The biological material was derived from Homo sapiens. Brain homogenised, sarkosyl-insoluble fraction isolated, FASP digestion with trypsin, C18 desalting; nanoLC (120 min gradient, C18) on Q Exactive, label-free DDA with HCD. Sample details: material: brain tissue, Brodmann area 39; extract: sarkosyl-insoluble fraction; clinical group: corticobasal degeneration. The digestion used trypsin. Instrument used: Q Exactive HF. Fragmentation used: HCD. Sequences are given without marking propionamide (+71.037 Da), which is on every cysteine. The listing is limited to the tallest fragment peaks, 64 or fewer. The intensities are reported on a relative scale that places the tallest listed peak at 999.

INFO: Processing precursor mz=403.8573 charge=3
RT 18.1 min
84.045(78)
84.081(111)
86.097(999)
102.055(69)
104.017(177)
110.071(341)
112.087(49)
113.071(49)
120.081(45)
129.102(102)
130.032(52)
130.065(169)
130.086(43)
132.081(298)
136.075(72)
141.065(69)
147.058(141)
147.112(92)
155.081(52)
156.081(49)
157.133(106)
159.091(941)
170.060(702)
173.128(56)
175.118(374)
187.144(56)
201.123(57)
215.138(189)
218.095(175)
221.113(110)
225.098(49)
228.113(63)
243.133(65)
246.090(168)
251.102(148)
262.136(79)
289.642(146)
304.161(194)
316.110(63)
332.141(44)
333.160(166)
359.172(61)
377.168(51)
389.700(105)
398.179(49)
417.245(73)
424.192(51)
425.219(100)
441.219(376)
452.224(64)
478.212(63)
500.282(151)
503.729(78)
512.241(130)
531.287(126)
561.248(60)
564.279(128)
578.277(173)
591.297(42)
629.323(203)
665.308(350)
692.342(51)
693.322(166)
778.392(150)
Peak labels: [(175.12, "y1"), (304.16, "y2"), (441.22, "y3"), (221.11, "y3++"), (578.28, "y4"), (289.64, "y4++"), (665.31, "y5"), (333.16, "y5++"), (778.39, "y6"), (389.70, "y6++"), (425.22, "y7++"), (512.24, "y8++"), (424.19, "y3-NH3"), (561.25, "y4-NH3"), (503.73, "y8-NH3++"), (398.18, "parent-NH3+++"), (173.13, "int. LS-CO"), (201.12, "int. LS"), (218.10, "int. CA-CO"), (225.10, "int. SH"), (246.09, "int. CA"), (359.17, "int. CAL"), (84.05, "imm. E-H2O"), (86.10, "imm. L/I"), (102.06, "imm. E"), (110.07, "imm. H"), (112.09, "imm. R-NH3"), (159.09, "imm. W")]
Top candidate: WCALSHHER
Estimated confidence: 99%
Other candidates: -
PTMs: only the fixed ones; Monoisotopic mass: 1208.5509 Da; Mass error: -0.7 ppm; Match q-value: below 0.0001; Observed mass: 1208.550 Da; Stretches of unproven order: none